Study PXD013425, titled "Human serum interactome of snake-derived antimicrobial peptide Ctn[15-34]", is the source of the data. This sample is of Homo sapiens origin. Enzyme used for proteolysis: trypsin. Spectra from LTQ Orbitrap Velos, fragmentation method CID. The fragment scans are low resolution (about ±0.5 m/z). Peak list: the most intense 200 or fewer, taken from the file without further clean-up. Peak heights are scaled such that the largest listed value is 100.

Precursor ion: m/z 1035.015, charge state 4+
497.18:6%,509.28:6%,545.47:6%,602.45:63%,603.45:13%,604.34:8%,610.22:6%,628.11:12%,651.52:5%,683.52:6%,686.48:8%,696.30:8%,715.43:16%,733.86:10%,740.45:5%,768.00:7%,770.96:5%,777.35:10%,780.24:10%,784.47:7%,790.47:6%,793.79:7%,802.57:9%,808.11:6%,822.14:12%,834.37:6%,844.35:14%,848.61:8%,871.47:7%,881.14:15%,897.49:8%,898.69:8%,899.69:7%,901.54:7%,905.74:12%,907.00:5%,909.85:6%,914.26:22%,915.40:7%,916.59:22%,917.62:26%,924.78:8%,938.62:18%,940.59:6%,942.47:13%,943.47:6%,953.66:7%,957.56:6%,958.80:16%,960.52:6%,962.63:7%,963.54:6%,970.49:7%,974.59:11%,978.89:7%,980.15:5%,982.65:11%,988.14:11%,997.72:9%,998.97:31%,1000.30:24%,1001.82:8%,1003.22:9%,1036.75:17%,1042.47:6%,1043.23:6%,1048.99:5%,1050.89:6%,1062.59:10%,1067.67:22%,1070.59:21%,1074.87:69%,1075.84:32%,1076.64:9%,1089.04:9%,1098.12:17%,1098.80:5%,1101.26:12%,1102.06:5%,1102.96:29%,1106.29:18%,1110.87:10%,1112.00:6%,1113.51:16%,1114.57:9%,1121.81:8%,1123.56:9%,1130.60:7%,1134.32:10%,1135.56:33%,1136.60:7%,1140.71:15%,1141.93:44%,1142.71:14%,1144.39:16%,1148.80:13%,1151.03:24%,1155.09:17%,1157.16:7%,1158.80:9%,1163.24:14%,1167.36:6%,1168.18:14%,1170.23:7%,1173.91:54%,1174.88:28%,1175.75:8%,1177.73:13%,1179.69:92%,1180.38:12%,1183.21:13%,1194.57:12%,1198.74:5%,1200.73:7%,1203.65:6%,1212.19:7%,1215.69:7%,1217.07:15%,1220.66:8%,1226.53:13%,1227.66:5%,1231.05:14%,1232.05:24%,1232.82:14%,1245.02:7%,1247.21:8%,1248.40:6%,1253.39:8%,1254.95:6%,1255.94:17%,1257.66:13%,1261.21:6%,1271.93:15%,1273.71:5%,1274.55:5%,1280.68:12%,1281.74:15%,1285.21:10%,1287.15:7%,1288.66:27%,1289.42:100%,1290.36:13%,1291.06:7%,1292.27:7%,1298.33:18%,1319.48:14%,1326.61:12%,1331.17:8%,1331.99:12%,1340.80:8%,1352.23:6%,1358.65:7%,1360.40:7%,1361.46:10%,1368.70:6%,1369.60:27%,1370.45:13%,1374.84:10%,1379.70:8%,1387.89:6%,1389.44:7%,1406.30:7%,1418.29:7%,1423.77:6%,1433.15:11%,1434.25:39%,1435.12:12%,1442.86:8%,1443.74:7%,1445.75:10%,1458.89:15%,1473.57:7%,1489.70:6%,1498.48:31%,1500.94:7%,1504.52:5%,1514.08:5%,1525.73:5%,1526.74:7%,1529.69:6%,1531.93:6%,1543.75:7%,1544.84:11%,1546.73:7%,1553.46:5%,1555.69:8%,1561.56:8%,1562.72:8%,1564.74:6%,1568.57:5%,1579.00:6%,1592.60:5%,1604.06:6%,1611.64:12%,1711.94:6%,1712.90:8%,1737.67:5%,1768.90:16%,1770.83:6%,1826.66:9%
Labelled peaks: b19²⁺ or b28³⁺ at 1074.87; y6 at 602.45; b26³⁺ at 998.97; b23²⁺ at 1288.66; b22²⁺ at 1232.05; y9 at 916.59; y7 at 715.43; y6 M+1 at 603.45; y21²⁺ at 1180.38; b25²⁺ at 1433.15; b20²⁺ at 1110.87; y8 at 802.57; y20²⁺ at 1123.56; y8-H2O at 784.47; y14-H2O at 1543.75
Call: N[+0.9840]NNEKDM[+15.9949]ALTAFVLISLQEAKDIC[+57.0215]EEQVNSLPGSITK, probability 45% or NN[+0.9840]NEKDM[+15.9949]ALTAFVLISLQEAKDIC[+57.0215]EEQVNSLPGSITK, probability 20% or NNN[+0.9840]EKDM[+15.9949]ALTAFVLISLQEAKDIC[+57.0215]EEQVNSLPGSITK, probability 20% or NNNEKDM[+15.9949]ALTAFVLISLQ[+0.9840]EAKDIC[+57.0215]EEQVNSLPGSITK, probability 5%
These differ only in where the modification sits.
Species: Homo sapiens
Measured neutral mass: 4136.031 Da